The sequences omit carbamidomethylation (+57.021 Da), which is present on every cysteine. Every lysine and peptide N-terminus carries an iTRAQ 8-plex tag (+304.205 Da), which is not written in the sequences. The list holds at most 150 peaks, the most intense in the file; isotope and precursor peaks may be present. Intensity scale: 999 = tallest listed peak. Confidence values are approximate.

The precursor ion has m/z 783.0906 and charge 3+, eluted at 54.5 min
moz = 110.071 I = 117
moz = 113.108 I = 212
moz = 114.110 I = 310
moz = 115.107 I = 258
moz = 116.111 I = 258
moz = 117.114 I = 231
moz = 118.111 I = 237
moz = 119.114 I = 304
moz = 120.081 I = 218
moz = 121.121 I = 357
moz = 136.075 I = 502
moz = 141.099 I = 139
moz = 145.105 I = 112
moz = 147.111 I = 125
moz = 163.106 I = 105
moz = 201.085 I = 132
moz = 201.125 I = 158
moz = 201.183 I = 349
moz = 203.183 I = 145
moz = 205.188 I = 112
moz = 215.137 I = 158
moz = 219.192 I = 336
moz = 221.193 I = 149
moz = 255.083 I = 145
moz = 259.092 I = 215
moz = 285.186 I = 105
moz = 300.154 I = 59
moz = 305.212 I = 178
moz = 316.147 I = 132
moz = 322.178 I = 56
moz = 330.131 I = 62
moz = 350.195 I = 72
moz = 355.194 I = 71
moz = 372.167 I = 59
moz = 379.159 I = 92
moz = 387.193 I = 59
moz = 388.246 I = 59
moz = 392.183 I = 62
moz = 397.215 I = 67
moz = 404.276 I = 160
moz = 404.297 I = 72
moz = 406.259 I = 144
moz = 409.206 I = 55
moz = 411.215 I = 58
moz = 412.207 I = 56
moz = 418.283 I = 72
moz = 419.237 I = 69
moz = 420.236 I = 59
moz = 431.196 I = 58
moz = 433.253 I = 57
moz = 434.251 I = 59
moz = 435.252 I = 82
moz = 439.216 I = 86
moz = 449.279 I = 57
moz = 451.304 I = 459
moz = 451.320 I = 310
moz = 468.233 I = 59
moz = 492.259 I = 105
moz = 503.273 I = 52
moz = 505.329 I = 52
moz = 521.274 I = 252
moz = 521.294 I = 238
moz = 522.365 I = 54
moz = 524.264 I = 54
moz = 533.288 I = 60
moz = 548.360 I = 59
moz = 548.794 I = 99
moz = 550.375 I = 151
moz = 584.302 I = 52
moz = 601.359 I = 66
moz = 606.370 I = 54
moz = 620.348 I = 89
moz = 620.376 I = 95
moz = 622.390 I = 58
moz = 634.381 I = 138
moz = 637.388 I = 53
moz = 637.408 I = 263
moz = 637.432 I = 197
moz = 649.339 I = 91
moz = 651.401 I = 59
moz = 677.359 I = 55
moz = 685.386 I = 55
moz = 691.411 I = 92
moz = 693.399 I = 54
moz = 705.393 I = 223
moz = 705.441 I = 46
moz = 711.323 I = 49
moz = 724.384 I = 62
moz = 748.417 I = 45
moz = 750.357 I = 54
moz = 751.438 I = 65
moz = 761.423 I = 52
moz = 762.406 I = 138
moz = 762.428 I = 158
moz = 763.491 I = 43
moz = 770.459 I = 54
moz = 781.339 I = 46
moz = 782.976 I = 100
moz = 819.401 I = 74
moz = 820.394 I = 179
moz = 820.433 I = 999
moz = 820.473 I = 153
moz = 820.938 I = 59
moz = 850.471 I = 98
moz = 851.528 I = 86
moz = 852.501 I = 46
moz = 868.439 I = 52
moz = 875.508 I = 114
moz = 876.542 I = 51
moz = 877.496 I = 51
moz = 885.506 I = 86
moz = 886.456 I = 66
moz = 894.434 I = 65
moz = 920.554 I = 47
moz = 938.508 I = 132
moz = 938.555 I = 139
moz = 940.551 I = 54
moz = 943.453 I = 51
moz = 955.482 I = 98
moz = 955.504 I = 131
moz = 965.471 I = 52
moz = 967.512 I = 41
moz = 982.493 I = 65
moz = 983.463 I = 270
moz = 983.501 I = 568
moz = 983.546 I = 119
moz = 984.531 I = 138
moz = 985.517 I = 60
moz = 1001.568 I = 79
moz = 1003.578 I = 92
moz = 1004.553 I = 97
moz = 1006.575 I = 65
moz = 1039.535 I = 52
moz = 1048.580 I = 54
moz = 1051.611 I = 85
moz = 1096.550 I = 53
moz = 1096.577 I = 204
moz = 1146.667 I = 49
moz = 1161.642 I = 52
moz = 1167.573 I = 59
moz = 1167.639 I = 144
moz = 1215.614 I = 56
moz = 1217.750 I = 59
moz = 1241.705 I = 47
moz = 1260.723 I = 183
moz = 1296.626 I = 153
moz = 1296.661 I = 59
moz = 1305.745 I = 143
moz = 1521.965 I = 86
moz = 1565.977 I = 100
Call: TDLADYIAELSDVSVK
Probability correct: 99%
Also possible: none
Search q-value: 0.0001; Order taken from the database: A4-D5, D12-V13, S14-V15
Matched peaks: tag reporter (113.11), tag reporter (114.11), tag reporter (115.11), tag reporter (116.11), tag reporter (117.11), tag reporter (118.11), tag reporter (119.11), tag reporter (121.12), Y immonium (136.08), internal DLA (300.15), cleaved tag (305.21), internal DYI (392.18), b1 (406.26), y1 (451.32), b2-H2O (503.27), b2 (521.29), a3 (606.37), b3 (634.38), y3 (637.41), b5 (820.43), y5 (851.53), y6-H2O (920.55), y6 (938.56), a6 (955.50), b6 (983.50), y7 (1051.61), b7 (1096.58), b8 (1167.64), b9 (1296.66)

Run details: The biological material was derived from Arachis hypogaea. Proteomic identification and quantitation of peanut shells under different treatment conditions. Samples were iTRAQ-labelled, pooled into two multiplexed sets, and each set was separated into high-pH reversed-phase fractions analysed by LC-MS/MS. Digestion: trypsin. The instrument was TripleTOF 5600.